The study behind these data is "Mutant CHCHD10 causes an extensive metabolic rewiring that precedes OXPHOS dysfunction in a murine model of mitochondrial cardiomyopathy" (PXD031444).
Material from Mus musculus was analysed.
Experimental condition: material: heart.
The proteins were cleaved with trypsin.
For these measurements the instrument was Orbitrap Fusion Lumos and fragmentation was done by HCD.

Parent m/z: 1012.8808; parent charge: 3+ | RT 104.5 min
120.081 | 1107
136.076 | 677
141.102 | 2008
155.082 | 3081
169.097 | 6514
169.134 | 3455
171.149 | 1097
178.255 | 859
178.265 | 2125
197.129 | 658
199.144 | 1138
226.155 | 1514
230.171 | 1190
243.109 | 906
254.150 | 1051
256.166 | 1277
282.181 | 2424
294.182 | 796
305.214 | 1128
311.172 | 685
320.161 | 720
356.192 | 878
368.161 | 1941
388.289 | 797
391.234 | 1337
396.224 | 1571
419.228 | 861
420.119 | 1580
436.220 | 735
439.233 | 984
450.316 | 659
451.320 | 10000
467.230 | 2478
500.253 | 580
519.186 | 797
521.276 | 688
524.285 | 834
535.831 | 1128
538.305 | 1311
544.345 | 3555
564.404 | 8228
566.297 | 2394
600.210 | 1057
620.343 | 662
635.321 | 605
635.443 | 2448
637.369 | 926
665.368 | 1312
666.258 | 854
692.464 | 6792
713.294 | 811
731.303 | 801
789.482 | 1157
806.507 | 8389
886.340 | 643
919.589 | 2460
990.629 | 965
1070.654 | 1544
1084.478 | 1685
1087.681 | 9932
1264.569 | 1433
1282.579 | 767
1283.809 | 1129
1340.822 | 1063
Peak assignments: 451.320: y1 +K[TMTpro], 564.404: y2 +L, 635.443: y3 +A, 692.464: y4 +G, 806.507: y5 +N, 919.589: y6 +I, 990.629: y7 +A, 1087.681: y8 +P, 544.345: y8(2+), 1283.809: y10 +PV, 1340.822: y11 +G, 199.144: b2 +VV, 256.166: b3 +G, 419.228: b4 +Y, 566.297: b5 +F, 665.368: b6 +V, 1084.478: b10, 1282.579: b12 +PT, 789.482: y5-NH3, 1070.654: y8-NH3, 535.831: y8-NH3(2+), 1264.569: b12-H2O, 171.149: a2, 391.234: a4, 538.305: a5, 637.369: a6, 141.102: internal PA-CO, 155.082: internal GP, 169.097: internal PA, 169.134: internal PV-CO, 197.129: internal PV, 243.109: internal NGA, 254.150: internal GPV, 282.181: internal PAI, 294.182: internal PVP, 320.161: internal VGY, 356.192: internal AING, 368.161: internal GYF, 396.224: internal PAIN, 420.119: internal SGC[Carbamidomethyl]D, 467.230: internal VGYF, 500.253: internal PTIMG, 524.285: internal PAINGA, 120.081: Imm-F, 136.076: Imm-Y, 305.214: whole tag
Sequence: VVGYFVSGC[Carbamidomethyl]DPTIMGIGPVPAINGALK[TMTpro], confident, 99%
Modifications: carbamidomethylation on C9 and a TMTpro tag on K27
Theoretical neutral mass: 3035.6149 Da
Mass error: +1.9 ppm
Share of listed intensity explained: 87%
Bond coverage: 17 of 26
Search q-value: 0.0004
From protein: 3-ketoacyl-CoA thiolase, mitochondrial (Acaa2, Q8BWT1)
Taxon: Mus musculus
Order taken from the database: S7-D10, P11-T12, I13-I16, P18-V19